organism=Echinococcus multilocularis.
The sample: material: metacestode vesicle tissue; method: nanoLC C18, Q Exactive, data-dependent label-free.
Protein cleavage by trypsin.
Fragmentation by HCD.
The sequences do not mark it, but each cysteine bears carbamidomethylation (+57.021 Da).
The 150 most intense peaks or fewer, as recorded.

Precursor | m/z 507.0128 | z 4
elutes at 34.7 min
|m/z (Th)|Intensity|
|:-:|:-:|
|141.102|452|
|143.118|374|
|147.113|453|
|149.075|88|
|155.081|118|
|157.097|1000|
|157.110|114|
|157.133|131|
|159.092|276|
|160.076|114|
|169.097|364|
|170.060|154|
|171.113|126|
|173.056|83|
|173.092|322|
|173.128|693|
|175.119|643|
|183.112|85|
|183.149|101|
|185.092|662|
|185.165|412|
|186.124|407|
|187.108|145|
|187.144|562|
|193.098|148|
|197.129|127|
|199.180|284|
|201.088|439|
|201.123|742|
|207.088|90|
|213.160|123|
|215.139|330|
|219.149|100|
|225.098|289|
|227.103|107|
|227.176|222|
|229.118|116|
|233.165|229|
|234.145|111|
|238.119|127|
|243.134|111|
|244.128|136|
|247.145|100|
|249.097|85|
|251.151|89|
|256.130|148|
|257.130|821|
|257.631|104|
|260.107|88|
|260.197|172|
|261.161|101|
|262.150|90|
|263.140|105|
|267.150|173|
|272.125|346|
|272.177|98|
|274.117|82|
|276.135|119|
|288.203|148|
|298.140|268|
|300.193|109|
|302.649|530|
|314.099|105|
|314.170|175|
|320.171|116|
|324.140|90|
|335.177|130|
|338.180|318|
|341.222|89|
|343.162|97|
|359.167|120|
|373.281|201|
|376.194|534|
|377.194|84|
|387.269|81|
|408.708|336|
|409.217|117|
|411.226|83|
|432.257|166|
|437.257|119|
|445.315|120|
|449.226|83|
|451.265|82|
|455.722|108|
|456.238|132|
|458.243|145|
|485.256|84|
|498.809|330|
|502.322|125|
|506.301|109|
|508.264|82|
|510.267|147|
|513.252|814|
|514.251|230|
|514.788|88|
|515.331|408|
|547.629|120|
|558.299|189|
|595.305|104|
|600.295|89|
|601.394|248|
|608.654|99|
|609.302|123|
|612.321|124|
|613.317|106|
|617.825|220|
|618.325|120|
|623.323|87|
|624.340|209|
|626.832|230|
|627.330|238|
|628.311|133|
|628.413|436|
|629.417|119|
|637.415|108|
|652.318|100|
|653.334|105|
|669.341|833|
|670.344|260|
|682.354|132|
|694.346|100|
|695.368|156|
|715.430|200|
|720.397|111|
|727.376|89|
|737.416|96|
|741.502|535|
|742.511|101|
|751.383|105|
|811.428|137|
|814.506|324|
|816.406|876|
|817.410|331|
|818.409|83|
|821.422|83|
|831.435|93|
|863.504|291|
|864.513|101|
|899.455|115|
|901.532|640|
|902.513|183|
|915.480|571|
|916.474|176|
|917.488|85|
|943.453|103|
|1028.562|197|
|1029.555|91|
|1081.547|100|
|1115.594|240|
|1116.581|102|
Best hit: SPAELFQHSIVFGVHNSR (0.99)
Chemical formula: C91H137N27O26; Precursor error: -0.4 ppm; Matched intensity: 38%; Bond coverage: 15 of 17; Organism: Echinococcus multilocularis; Measured neutral mass: 2024.022 Da; Residues the ladder does not order: L5-Q7
Assignments: 157.097 -> a2, 157.110 -> y1-H2O, 175.119 -> y1, 185.092 -> b2, 238.119 -> b3-H2O, 256.130 -> b3, 257.130 -> y4 2+, 257.631 -> y4 2+ iso1, 262.150 -> y2, 298.140 -> internal PAE, 314.170 -> internal AEL, 320.171 -> internal HSI-H2O, 335.177 -> y6 2+, 338.180 -> internal HSI, 359.167 -> y3-NH3, 376.194 -> y3, 377.194 -> y3 iso1, 408.708 -> y7 2+, 411.226 -> internal PAEL, 455.722 -> b8 2+, 458.243 -> y8 2+, 485.256 -> y17 4+, 513.252 -> y4, 514.251 -> y4 iso1, 514.788 -> y9 2+, 547.629 -> y14 3+, 558.299 -> y10 2+, 612.321 -> y5, 617.825 -> y11-H2O 2+, 618.325 -> y11-H2O 2+ iso1, 626.832 -> y11 2+, 627.330 -> y11 2+ iso1, 652.318 -> y6-NH3, 669.341 -> y6, 670.344 -> y6 iso1, 682.354 -> y12-NH3 2+, 816.406 -> y7, 817.410 -> y7 iso1, 818.409 -> y7 iso2, 915.480 -> y8, 1028.562 -> y9, 1115.594 -> y10
Looks chimeric with: ISVNDILIK, charge 2, m/z 507.81; its peaks: 147.113 -> y1, 201.123 -> b2, 260.197 -> y2, 300.193 -> b3, 373.281 -> y3, 601.394 -> y5, 715.430 -> y6, 814.506 -> y7, 901.532 -> y8